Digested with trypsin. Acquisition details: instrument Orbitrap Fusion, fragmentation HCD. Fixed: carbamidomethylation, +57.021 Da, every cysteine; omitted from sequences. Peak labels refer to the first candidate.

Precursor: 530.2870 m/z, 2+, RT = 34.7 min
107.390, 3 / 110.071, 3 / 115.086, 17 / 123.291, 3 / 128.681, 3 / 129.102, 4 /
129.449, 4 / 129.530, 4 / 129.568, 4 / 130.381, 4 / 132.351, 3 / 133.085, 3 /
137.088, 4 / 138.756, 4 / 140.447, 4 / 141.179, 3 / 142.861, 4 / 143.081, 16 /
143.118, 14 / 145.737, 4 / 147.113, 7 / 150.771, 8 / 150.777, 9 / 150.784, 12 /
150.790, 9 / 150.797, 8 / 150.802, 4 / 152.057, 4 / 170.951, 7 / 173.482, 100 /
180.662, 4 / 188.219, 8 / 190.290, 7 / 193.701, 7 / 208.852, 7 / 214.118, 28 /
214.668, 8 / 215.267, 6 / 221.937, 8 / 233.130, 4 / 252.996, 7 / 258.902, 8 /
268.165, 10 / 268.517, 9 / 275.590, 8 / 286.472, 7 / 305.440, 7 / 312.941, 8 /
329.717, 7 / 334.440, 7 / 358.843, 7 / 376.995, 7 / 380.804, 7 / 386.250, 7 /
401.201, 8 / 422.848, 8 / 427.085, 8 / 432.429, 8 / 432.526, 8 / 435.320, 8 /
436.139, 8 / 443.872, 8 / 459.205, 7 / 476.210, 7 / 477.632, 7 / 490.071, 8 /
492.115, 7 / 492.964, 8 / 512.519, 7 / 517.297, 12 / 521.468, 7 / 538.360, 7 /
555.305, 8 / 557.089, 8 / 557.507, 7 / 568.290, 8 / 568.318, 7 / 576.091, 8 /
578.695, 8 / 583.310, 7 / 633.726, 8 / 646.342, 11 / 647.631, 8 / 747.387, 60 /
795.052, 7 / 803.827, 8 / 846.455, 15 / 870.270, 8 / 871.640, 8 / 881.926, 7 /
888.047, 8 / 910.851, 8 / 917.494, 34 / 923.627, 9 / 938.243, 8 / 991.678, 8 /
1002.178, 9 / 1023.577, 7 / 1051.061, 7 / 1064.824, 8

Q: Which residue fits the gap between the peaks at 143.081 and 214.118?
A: A residue mass of 71.037, that of alanine (A), matches the observed gap of 71.037.

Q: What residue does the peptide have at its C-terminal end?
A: Lysine (K)

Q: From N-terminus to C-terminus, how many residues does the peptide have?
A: 11 residues in total.

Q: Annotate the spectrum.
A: 147.113 y1, 517.297 y5, 646.342 y6, 747.387 y7, 846.455 y8, 917.494 y9, 143.081 b2, 214.118 b3, 129.102 y1-H2O, 115.086 a2, 401.201 int(AVTE)

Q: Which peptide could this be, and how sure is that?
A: AAAVTEAVAEK - 0.99